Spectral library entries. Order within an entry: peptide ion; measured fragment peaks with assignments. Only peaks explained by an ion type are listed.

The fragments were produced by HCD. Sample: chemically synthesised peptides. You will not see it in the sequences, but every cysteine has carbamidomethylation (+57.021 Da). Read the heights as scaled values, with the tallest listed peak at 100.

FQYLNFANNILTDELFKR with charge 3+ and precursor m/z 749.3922
120.08 = 52 [immonium F]
136.08 = 7 [immonium Y]
175.12 = 7 [y1]
227.18 = 3 [int(IL)]
228.13 = 3 [int(LN)]
248.14 = 3 [a2]
249.16 = 6 [int(YL-CO)]
259.11 = 21 [b2-NH3]
262.12 = 3 [int(NF)]
276.13 = 73 [b2]
277.15 = 3 [int(YL)]
333.16 = 3 [int(NFA)]
341.22 = 3 [int(NIL)]
391.20 = 5 [int(YLN)]
439.20 = 18 [b3]
450.28 = 4 [y3]
454.74 = 4 [y7(2+)]
524.29 = 3 [a4]
552.28 = 5 [b4]
563.37 = 3 [y4]
649.30 = 4 [b5-NH3]
681.87 = 5 [y11(2+)]
692.41 = 7 [y5]
717.39 = 21 [y12(2+)]
743.72 = 10 [prec-NH3(3+)]
782.41 = 4 [y13-NH3(2+)]
790.92 = 18 [y13(2+)]
807.43 = 9 [y6]
839.43 = 5 [y14-NH3(2+)]
839.94 = 7 [y14-NH3(2+) 13C]
847.95 = 43 [y14(2+)]
895.97 = 5 [y15-NH3(2+)]
904.49 = 39 [y15(2+)]
908.49 = 22 [y7]
977.51 = 12 [y16-NH3(2+)]
986.02 = 100 [y16(2+)]
1021.57 = 27 [y8]
1134.66 = 6 [y9]
1248.70 = 5 [y10]
1362.73 = 7 [y11]
1433.78 = 5 [y12]
Est. probability: 99%

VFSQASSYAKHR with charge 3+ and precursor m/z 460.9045
110.07 = 5 [immonium H]
120.08 = 100 [immonium F]
136.08 = 8 [immonium Y]
175.12 = 28 [y1]
207.11 = 6 [int(FS-CO)]
216.10 = 46 [int(SQ)]
219.15 = 80 [a2]
235.11 = 5 [int(FS)]
247.14 = 19 [b2]
287.13 = 16 [int(SQA)]
312.18 = 26 [y2]
337.69 = 4 [y5(2+)]
345.16 = 6 [int(FSQ-H2O)]
363.17 = 3 [int(FSQ)]
381.21 = 6 [y6(2+)]
424.72 = 18 [y7(2+)]
440.28 = 17 [y3]
451.23 = 4 [y8-H2O(2+)]
511.31 = 29 [y4]
515.26 = 15 [b5-H2O]
515.76 = 35 [y9-NH3(2+)]
524.27 = 13 [y9(2+)]
558.78 = 10 [y10-H2O(2+)]
559.28 = 10 [y10-NH3(2+)]
567.79 = 77 [y10(2+)]
632.32 = 14 [y11-H2O(2+)]
641.32 = 26 [y11(2+)]
674.37 = 25 [y5]
761.40 = 32 [y6]
830.43 = 4 [y7-H2O]
848.44 = 58 [y7]
902.45 = 5 [y8-NH3]
919.47 = 78 [y8]
1030.50 = 5 [y9-NH3]
1047.53 = 4 [y9]
Est. probability: 99%

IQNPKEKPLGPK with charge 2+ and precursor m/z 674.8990
129.10 = 11 [y1-H2O]
147.11 = 4 [y1]
225.12 = 18 [b2-NH3]
226.16 = 15 [y2-H2O]
242.15 = 66 [b2]
243.11 = 14 [int(QN)]
244.17 = 14 [y2]
301.19 = 20 [y3]
339.17 = 5 [b3-NH3]
340.20 = 4 [int(NPK)]
356.19 = 26 [b3]
448.78 = 12 [y8(2+)]
469.24 = 6 [int(NPKE)]
497.31 = 35 [y9(2+)]
511.32 = 42 [y5]
545.32 = 5 [y10-H2O(2+)]
545.82 = 26 [y10-NH3(2+)]
554.33 = 66 [y10(2+)]
581.34 = 3 [b5]
609.35 = 13 [y11-H2O(2+)]
609.85 = 35 [y11-NH3(2+)]
618.36 = 22 [y11(2+)]
639.42 = 19 [y6]
665.89 = 9 [prec-H2O(2+)]
666.40 = 17 [prec-NH3(2+)]
693.43 = 5 [int(PKEKPL)]
710.38 = 6 [b6]
750.46 = 11 [y7-H2O]
768.46 = 22 [y7]
838.48 = 3 [b7]
896.56 = 11 [y8]
975.59 = 4 [y9-H2O]
993.61 = 100 [y9]
1048.62 = 9 [b9]
1089.64 = 4 [y10-H2O]
1090.62 = 11 [y10-NH3]
1105.63 = 5 [b10]
1107.65 = 53 [y10]
Est. probability: 99%